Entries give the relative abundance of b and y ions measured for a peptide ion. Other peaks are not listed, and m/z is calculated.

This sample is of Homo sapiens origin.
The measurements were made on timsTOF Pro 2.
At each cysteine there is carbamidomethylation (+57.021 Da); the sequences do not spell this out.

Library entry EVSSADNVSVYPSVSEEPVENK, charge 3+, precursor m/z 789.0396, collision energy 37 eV
261.156 70 y2
474.219 92 b5
489.267 96 y4
589.246 72 b6
703.289 100 b7
782.380 80 y14^2
844.405 94 y7
889.390 32 b9
931.437 61 y8
1214.590 37 y11
1563.754 37 y14

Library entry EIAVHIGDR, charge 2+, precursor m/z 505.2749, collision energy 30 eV
243.134 52 b2
314.171 67 b3
597.310 70 y5
696.379 39 y6
767.416 100 y7

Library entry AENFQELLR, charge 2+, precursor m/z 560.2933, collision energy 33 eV
201.087 36 b2
288.203 61 y2
315.130 54 b3
401.287 59 y3
462.198 33 b4
530.330 100 y4
590.257 41 b5
658.388 45 y5
719.299 36 b6
805.457 56 y6
919.500 31 y7
1048.542 12 y8

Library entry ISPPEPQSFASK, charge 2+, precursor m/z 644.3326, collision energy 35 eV
667.341 37 y6
764.394 100 y7
836.415 87 b8
893.436 61 y8
990.489 42 y9
1087.542 77 y10
1174.574 55 y11

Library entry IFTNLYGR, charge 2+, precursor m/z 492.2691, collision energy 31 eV
261.160 87 b2
395.204 57 y3
476.250 63 b4
508.288 77 y4
622.331 100 y5
723.378 87 y6
870.447 62 y7

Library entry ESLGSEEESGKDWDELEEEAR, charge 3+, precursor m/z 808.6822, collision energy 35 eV
504.241 69 y4
567.251 63 b11^2
633.284 99 y5
646.276 51 y10^2
732.305 56 b7
746.368 54 y6
846.871 56 y14^2
875.411 23 y7
911.392 100 y15^2
960.903 48 b17^2
975.914 6 y16^2
990.437 54 y8
1047.940 59 y18^2

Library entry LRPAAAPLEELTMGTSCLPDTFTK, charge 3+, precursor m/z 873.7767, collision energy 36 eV
248.160 7 y2
339.208 22 b7^2
460.272 23 b9^2
496.277 28 y4
509.319 14 b5
524.793 20 b10^2
580.357 25 b6
581.335 27 b11^2
611.304 16 y5
631.859 26 b12^2
679.310 25 y12^2
697.379 25 b13^2
708.356 100 y6
725.890 2 b14^2
776.414 10 b15^2
790.493 13 b8
819.930 19 b16^2
821.440 15 y7
850.897 23 y15^2
899.945 12 b17^2
919.536 20 b9
956.487 18 b18^2
981.471 12 y8
1020.487 28 y18^2
1048.579 11 b10
1068.503 14 y9
1113.051 15 b21^2
1161.663 4 b11
1169.551 14 y10
1175.569 17 y22^2
1226.572 11 y11
1262.710 11 b12
1357.613 9 y12
1393.751 5 b13

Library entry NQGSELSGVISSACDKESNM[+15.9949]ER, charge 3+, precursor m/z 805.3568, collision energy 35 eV
300.130 49 b3
516.205 100 b5
629.289 23 b6
652.272 28 y5
715.288 49 y12^2
771.830 73 y13^2
849.875 48 y15^2
893.391 90 y16^2
1014.454 89 y18^2
1057.970 41 y19^2
1086.481 41 y20^2
1429.568 28 y12

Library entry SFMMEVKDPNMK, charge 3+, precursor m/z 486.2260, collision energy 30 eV
235.108 35 b2
278.153 30 y2
366.148 27 b3
392.196 18 y3
416.223 31 y7^2
480.745 41 y8^2
489.249 100 y4
546.265 67 y9^2
604.276 33 y5
611.785 41 y10^2
626.231 2 b5
685.319 57 y11^2
732.371 43 y6
831.439 52 y7
960.482 50 y8
968.422 17 b8
1091.522 8 y9